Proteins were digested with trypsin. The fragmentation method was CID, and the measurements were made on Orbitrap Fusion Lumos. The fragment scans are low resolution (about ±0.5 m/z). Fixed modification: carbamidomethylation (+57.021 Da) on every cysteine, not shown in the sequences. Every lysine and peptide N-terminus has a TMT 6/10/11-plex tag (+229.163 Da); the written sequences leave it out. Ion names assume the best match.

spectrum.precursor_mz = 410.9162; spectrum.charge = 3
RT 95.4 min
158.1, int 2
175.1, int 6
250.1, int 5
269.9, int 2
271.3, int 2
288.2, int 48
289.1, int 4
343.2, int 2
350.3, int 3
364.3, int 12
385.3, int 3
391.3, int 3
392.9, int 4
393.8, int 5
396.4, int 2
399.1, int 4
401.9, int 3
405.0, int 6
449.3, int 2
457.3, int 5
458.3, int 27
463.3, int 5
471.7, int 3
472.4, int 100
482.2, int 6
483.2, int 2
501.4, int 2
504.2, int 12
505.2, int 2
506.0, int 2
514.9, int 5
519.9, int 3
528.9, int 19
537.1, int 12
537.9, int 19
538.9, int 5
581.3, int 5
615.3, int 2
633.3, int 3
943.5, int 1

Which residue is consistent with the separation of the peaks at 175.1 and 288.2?
The observed gap, 113.1, agrees with the residue mass of leucine or isoleucine (L/I), 113.1.

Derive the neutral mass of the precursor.
1229.727 Da, the result of (m/z minus 1.00728) times 3.

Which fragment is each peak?
y_1 = 175.1, y_2 = 288.2, y_4 = 504.2, y_5 = 633.3, b_1 = 343.2, b_2++ = 250.1, b_4++ = 364.3, b_6 = 943.5, b_6++ = 472.4, b_7++ = 528.9, y_1-NH3 = 158.1, b_2-NH3 = 482.2, b_3-NH3 = 581.3, b_6-H2O++ = 463.3, b_7-H2O++ = 519.9, precursor-H2O+++ = 405.0, b_2-NH3 isotope = 483.2, y_4 isotope = 505.2

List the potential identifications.
LRVESELR [confident]

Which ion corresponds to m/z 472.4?
m/z 472.4 is b_6++: the first 6 residues (LRVESE), charge 2+.

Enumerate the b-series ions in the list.
b1, b2, b4, b6 and b7.

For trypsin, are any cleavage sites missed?
Uncut after R2; total 1.

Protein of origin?
Peroxisomal membrane protein 2 (Pxmp2, Q07066), residues 8 to 15 (not unique: other genes encoding it, 1).